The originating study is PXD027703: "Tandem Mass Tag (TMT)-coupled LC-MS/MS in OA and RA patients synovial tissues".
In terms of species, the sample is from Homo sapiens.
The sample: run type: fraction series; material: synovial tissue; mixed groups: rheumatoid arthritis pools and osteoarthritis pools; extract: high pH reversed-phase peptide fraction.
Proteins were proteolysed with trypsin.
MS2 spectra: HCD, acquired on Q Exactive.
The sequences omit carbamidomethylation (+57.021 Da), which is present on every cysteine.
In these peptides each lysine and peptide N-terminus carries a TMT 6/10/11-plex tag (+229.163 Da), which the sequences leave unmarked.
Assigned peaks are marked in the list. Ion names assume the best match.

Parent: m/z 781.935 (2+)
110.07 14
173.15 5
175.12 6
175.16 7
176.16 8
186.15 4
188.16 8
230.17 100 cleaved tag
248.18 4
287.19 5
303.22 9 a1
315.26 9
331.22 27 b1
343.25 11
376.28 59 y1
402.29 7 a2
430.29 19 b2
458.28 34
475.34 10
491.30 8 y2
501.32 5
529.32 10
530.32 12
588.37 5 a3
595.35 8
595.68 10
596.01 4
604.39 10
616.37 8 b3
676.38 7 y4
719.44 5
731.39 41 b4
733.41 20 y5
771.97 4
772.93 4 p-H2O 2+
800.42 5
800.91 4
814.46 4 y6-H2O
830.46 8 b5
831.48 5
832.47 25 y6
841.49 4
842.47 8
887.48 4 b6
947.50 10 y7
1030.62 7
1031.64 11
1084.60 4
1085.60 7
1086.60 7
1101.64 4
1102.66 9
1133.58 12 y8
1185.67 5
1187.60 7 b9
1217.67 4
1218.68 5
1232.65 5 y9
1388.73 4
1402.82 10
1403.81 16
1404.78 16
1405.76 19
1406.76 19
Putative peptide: TVWDVGGQDK
Confidence: near certain, 99%
Calculated mass: 1561.8506 Da
Explained intensity: 52%
Cleavages seen: 8 of 9
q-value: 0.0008